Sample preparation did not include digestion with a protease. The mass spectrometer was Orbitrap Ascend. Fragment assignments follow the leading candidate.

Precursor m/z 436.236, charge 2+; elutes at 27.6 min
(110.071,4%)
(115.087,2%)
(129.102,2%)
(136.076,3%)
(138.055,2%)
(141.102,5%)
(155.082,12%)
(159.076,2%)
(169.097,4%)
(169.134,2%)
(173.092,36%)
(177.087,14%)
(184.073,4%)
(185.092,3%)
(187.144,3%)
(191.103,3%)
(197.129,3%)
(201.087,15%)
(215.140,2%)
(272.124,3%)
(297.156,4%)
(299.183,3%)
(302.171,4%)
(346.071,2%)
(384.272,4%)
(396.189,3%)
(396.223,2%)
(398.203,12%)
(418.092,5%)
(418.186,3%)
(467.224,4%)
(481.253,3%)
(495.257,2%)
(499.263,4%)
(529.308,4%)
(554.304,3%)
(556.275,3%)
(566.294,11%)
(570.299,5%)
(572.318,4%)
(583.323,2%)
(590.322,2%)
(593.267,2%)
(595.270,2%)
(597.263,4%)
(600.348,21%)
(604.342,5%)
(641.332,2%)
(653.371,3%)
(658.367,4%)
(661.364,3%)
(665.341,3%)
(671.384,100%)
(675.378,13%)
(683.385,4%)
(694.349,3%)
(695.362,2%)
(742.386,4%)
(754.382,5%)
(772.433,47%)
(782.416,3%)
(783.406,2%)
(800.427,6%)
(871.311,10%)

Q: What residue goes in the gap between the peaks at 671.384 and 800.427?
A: A gap of 129.043 fits glutamate (E), residue mass 129.043.

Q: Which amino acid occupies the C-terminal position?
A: That is valine (V).

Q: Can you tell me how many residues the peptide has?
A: Its length is 9 residues.

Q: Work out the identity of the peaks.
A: {"302.171": "y3 +PSV", "529.308": "y5 +RA", "600.348": "y6 +A", "671.384": "y7 +A", "800.427": "y8 +E", "201.087": "b2 +AE", "272.124": "b3 +A", "499.263": "b5 +AR", "570.299": "b6 +A", "754.382": "b8 +PS", "583.323": "y6-NH3", "653.371": "y7-H2O", "782.416": "y8-H2O", "783.406": "y8-NH3", "481.253": "b5-H2O", "173.092": "a2", "141.102": "internal AP-CO", "169.097": "internal AP", "185.092": "internal PS", "299.183": "internal AAR"}

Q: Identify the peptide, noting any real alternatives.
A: AEAARAPSV (high)

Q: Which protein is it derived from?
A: Beta-hexosaminidase subunit beta (HEXB, P07686), residues 40 to 48.

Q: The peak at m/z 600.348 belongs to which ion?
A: The m/z 600.348 peak is y6, meaning the last 6 residues (ARAPSV), charge 1+.

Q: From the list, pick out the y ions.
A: y3, y5, y6, y7 and y8.

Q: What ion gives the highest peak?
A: Ion: y7. m/z: 671.384. Corresponds to the last 7 residues (AARAPSV), charge 1+.